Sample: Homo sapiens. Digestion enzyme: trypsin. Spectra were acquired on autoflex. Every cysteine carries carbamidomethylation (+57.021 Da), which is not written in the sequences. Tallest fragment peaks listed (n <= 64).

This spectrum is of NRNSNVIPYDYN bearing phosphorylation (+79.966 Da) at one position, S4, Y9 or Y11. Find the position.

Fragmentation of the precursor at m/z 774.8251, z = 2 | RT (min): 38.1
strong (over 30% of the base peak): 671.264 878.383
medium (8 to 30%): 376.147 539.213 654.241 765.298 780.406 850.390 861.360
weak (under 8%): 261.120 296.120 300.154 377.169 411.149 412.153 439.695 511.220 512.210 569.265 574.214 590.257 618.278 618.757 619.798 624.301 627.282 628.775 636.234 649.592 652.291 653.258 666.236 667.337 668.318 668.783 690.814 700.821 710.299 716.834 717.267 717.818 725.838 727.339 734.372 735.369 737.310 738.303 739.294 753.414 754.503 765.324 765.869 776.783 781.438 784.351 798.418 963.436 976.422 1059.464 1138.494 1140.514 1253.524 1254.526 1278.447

The modification is placed on S4, which gives NRNS[+79.9663]NVIPYDYN. What is seen for y5 at 671.264, b6 at 765.298 and b7 at 878.383 fits S4 and does not fit Y9. Looking at y5 at 671.264, b6 at 765.298 and b7 at 878.383, the match is with S4, not with Y11.

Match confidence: near certain
Assignments: 296.12 is y2; 411.15 is y3; 574.21 is y4; 671.26 is y5; 784.35 is y6; 666.24 is b5; 765.30 is b6; 878.38 is b7; 439.70 is b7²⁺; 1138.49 is b9; 1253.52 is b10; 653.26 is y5-H2O; 654.24 is y5-NH3; 780.41 is b7-H3PO4; 861.36 is b7-NH3; 618.76 is b10-NH3²⁺; 737.31 is a6; 850.39 is a7; 725.84 is precursor-H3PO4²⁺; 261.12 is int PY; 376.15 is int PYD; 539.21 is int PYDY; 1254.53 is b10 13C